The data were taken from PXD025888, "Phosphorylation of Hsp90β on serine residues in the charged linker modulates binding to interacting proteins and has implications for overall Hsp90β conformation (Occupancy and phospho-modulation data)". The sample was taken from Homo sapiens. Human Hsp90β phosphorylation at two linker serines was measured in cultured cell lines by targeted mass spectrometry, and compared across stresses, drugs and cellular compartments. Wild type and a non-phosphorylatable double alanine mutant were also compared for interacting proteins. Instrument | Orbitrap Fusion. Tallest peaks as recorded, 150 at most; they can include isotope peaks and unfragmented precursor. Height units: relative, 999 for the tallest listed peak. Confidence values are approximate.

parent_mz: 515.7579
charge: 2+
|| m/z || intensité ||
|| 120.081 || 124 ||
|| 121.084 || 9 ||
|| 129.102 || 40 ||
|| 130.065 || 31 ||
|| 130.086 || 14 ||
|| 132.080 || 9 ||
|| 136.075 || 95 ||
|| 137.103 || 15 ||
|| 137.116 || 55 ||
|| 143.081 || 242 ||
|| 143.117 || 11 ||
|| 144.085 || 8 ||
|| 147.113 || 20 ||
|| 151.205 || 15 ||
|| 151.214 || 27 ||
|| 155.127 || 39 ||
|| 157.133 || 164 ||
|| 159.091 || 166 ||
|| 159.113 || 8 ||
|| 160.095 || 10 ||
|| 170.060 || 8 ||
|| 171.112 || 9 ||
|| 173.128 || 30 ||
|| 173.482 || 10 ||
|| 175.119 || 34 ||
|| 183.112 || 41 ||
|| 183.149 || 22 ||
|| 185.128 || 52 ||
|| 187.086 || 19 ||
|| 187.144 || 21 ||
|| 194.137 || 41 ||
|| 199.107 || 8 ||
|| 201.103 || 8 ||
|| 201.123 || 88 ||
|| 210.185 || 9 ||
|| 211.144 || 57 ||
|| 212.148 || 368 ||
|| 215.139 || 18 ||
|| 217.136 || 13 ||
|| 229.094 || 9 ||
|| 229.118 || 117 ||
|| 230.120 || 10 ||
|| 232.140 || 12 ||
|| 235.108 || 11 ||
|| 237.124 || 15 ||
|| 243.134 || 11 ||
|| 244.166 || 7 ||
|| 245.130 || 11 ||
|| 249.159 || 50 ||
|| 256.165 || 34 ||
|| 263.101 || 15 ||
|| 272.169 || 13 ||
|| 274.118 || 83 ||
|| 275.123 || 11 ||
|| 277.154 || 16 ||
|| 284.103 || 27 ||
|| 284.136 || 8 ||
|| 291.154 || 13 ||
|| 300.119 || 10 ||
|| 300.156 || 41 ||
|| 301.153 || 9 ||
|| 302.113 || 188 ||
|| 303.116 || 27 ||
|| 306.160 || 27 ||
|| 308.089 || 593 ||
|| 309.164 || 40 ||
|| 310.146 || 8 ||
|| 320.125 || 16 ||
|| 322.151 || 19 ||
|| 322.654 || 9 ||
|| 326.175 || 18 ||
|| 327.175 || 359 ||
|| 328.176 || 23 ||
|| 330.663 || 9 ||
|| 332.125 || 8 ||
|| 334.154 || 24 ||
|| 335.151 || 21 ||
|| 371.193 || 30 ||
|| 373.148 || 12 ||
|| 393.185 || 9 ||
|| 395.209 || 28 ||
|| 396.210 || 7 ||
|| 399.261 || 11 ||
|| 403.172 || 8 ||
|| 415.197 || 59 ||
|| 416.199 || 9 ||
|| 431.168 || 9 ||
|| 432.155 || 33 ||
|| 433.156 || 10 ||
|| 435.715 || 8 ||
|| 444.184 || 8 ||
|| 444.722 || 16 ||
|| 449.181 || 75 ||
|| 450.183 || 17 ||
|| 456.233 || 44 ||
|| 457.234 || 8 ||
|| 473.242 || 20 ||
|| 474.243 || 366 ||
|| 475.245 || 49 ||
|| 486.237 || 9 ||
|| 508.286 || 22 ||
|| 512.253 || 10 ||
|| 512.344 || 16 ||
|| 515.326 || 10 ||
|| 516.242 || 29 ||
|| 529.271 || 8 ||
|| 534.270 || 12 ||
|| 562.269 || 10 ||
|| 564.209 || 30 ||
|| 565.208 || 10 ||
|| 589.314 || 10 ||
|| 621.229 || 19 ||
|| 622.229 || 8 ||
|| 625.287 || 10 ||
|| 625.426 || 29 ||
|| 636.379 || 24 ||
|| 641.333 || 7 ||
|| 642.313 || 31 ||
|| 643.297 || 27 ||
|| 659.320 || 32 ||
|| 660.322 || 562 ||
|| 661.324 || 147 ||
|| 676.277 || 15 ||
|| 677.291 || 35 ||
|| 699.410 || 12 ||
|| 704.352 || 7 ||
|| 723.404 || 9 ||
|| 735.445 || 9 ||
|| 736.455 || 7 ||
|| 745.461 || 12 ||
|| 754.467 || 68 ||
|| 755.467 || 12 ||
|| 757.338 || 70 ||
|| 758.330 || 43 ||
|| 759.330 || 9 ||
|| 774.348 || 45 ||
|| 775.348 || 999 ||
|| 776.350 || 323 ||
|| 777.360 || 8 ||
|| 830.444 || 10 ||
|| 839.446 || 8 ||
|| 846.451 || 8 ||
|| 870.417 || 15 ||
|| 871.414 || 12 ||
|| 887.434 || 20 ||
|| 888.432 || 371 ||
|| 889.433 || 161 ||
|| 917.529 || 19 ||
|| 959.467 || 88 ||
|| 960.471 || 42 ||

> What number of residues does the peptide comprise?
9 residues long.

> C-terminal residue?
Lysine, written K.

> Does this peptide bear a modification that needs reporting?
Yes; a heavy SILAC label on K9.

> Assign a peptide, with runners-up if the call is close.
AAIDWFDGK(+8.01) (very strong, 99%)

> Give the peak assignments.
120.08: F immonium
121.08: F immonium 13C
137.12: y1-H2O
143.08: b2
144.09: b2 13C
155.13: y1
157.13: int AI-CO
159.09: W immonium
160.10: W immonium 13C
185.13: int AI
194.14: y2-H2O
201.12: int ID-CO
212.15: y2
229.12: int ID
230.12: int ID 13C
235.11: int FD-CO
256.17: b3
263.10: int FD
274.12: int DW-CO
275.12: int DW-CO 13C
300.16: int AID
302.11: int DW
303.12: int DW 13C
306.16: int WF-CO
309.16: y3-H2O
310.15: y3-NH3
320.13: int FDG
322.15: y5-NH3++
322.65: y5-NH3++ 13C
327.18: y3
328.18: y3 13C
330.66: y5++
334.15: int WF
371.19: b4
415.20: int IDW
416.20: int IDW 13C
435.72: y7-H2O++
444.72: y7++
449.18: int DWF
450.18: int DWF 13C
456.23: y4-H2O
457.23: y4-H2O 13C
474.24: y4
475.25: y4 13C
486.24: int AIDW
562.27: int IDWF
564.21: int DWFD
565.21: int DWFD 13C
642.31: y5-H2O
643.30: y5-NH3
660.32: y5
661.32: y5 13C
757.34: y6-H2O
758.33: y6-H2O 13C
759.33: y6-H2O 13C2
775.35: y6
776.35: y6 13C
777.36: y6 13C2
870.42: y7-H2O
871.41: y7-H2O 13C
888.43: y7
889.43: y7 13C
959.47: y8
960.47: y8 13C